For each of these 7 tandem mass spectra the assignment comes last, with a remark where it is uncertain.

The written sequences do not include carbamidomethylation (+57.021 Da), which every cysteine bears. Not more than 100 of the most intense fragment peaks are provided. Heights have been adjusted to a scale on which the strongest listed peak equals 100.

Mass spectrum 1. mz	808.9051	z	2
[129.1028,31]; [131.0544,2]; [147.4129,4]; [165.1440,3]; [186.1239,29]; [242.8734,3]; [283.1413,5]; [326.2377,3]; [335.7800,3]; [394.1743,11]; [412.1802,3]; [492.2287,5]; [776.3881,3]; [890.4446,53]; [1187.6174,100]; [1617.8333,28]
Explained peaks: 129.1028 -> y1-H2O | 186.1239 -> internal-GK | 412.1802 -> b4-H2O | 492.2287 -> y4 | 890.4446 -> y8 | 1187.6174 -> y11
Match: EDGKPTVPSTISEEK - 0.60; else none of these - 0.40

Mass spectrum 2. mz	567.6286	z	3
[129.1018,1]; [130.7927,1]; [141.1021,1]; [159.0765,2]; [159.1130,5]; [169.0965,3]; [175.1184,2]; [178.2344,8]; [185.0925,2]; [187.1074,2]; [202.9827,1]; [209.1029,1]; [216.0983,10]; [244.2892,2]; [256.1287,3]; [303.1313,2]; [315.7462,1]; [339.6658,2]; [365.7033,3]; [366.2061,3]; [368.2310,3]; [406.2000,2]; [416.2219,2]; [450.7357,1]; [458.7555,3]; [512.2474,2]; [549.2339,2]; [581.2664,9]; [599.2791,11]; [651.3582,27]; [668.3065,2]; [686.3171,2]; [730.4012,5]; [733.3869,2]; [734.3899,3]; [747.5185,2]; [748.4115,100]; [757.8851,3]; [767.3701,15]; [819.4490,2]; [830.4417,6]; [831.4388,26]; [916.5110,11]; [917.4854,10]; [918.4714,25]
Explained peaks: 129.1018 -> y1-H2O | 159.0765 -> internal-AS | 159.1130 -> a2 | 169.0965 -> b2-H2O | 185.0925 -> internal-SP | 187.1074 -> b2 | 216.0983 -> internal-SAG | 256.1287 -> internal-SPA | 458.7555 -> y10++ | 651.3582 -> y7 | 748.4115 -> y8 | 757.8851 -> y18++ | 767.3701 -> b10-H2O | 819.4490 -> y9 | 916.5110 -> y10
Match: VSPASAGGASPAPPAAAGHK - 0.90
Cleavages seen: 5 of 19

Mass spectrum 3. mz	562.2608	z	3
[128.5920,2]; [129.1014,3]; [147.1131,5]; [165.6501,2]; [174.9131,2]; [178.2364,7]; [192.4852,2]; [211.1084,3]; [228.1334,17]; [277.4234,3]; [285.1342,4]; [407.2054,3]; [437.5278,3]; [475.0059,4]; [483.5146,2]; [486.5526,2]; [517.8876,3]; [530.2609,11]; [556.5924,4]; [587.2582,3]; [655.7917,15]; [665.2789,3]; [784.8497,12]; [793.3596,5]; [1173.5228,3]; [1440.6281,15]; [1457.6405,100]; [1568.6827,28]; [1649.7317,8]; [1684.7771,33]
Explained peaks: 129.1014 -> y1-H2O | 147.1131 -> y1 | 211.1084 -> b2-NH3 | 228.1334 -> b2 | 285.1342 -> internal-FH | 437.5278 -> y11+++ | 486.5526 -> y12+++ | 530.2609 -> y5 | 556.5924 -> precursor-NH3+++ | 587.2582 -> y10++ | 655.7917 -> y11++ | 784.8497 -> y13-NH3++ | 793.3596 -> y13++ | 1173.5228 -> y10 | 1440.6281 -> y12-NH3 | 1457.6405 -> y12 | 1568.6827 -> y13-NH3 | 1684.7771 -> precursor
Match: VQFHQERDDGPNDK - 0.90
Cleavages seen: 6 of 13

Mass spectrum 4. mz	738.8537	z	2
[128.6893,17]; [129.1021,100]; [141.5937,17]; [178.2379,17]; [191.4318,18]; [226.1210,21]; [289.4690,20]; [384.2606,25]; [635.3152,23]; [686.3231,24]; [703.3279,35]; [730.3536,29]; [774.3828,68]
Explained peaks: 703.3279 -> y6 | 730.3536 -> precursor-NH3++ | 774.3828 -> b7
Match: KMGDITQPENKSE - 0.60; else none of these - 0.40

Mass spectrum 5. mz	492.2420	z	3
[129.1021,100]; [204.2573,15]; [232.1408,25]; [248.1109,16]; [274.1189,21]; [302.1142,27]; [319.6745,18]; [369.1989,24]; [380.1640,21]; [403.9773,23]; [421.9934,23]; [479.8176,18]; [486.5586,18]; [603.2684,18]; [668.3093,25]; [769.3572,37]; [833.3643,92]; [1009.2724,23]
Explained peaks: 232.1408 -> y2 | 369.1989 -> y3 | 486.5586 -> precursor-NH3+++ | 603.2684 -> y5 | 668.3093 -> y6-CH4SO | 769.3572 -> y7-CH4SO | 833.3643 -> y7
Match: KVDWLTESM(+15.99)HGR - 0.90
Cleavages seen: 4 of 11

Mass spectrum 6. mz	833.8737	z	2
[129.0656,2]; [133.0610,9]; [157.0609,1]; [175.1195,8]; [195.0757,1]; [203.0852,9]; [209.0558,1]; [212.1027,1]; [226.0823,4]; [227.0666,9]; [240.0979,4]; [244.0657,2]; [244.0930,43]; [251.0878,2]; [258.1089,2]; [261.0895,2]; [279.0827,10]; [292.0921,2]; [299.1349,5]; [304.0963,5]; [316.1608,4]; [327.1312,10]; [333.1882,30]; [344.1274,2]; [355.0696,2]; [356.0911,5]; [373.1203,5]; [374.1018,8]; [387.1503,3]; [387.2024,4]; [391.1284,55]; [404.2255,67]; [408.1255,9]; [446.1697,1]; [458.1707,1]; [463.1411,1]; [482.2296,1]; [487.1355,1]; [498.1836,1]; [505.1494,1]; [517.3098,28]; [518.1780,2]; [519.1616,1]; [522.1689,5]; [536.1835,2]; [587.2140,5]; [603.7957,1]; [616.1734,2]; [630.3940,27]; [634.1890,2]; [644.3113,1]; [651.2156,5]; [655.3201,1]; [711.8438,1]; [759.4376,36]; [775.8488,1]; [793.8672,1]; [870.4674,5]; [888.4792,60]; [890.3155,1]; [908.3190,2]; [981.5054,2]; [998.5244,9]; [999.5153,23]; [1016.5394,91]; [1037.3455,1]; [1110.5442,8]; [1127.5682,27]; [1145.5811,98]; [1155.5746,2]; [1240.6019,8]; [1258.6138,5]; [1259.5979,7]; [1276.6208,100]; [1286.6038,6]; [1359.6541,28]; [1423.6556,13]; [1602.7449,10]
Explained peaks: 129.0656 -> internal-AG | 175.1195 -> y1 | 226.0823 -> b2-H2O | 227.0666 -> b2-NH3 | 240.0979 -> internal-EQ-H2O | 244.0930 -> b2 | 251.0878 -> internal-M(+15.99)M-CO | 258.1089 -> internal-EQ | 261.0895 -> internal-ME | 279.0827 -> internal-M(+15.99)M | 316.1608 -> y3-NH3 | 327.1312 -> b3-CH4SO | 333.1882 -> y3 | 373.1203 -> b3-H2O | 374.1018 -> b3-NH3 | 387.1503 -> internal-EQE | 387.2024 -> y4-NH3 | 391.1284 -> b3 | 404.2255 -> y4 | 408.1255 -> internal-M(+15.99)ME | 458.1707 -> b4-CH4SO | 517.3098 -> y5 | 522.1689 -> b4 | 536.1835 -> internal-QM(+15.99)ME | 587.2140 -> b5-CH4SO | 630.3940 -> y6 | 634.1890 -> b5-NH3 | 651.2156 -> b5 | 759.4376 -> y7 | 870.4674 -> y8-H2O | 888.4792 -> y8 | 908.3190 -> b7 | 998.5244 -> y9-H2O | 999.5153 -> y9-NH3 | 1016.5394 -> y9 | 1127.5682 -> y10-H2O | 1145.5811 -> y10 | 1258.6138 -> y11-H2O | 1259.5979 -> y11-NH3 | 1276.6208 -> y11 | 1359.6541 -> y12-CH4SO | 1423.6556 -> y12
Match: DQM(+15.99)MEQEELIAGTR - 0.99
Cleavages seen: 11 of 13

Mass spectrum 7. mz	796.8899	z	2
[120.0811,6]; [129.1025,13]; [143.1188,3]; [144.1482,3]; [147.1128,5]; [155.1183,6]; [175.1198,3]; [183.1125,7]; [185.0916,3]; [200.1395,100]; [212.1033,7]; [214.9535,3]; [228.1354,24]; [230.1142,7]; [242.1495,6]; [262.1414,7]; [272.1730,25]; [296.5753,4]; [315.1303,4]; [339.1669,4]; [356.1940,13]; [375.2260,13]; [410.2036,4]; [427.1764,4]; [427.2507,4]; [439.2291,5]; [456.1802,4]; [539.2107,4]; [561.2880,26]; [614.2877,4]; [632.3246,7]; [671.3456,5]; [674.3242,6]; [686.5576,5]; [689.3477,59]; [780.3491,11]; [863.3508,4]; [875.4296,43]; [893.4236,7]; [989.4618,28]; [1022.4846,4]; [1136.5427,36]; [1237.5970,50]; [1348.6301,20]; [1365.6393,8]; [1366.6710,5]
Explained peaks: 120.0811 -> imm F | 129.1025 -> y1-H2O | 147.1128 -> y1 | 200.1395 -> a2 | 212.1033 -> internal-QT-H2O | 228.1354 -> b2 | 230.1142 -> internal-QT | 242.1495 -> internal-IQ | 262.1414 -> y2 | 315.1303 -> internal-GAGE | 339.1669 -> b3-NH3 | 356.1940 -> b3 | 375.2260 -> y3 | 439.2291 -> b4-H2O | 561.2880 -> y5 | 632.3246 -> y6 | 671.3456 -> y7-H2O | 674.3242 -> y12-H2O++ | 689.3477 -> y7 | 875.4296 -> y8 | 989.4618 -> y9 | 1136.5427 -> y10 | 1237.5970 -> y11 | 1348.6301 -> y12-NH3 | 1365.6393 -> y12
Match: NIQTFNWGAGEIDK - 0.99
Cleavages seen: 11 of 13

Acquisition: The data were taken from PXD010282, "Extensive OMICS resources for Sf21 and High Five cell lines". The study's record names Spodoptera frugiperda and Trichoplusia ni. Peptides were produced with trypsin as the protease. These are deconvoluted peaks, so an ion of higher charge, the precursor included, can appear at its 1+ m/z.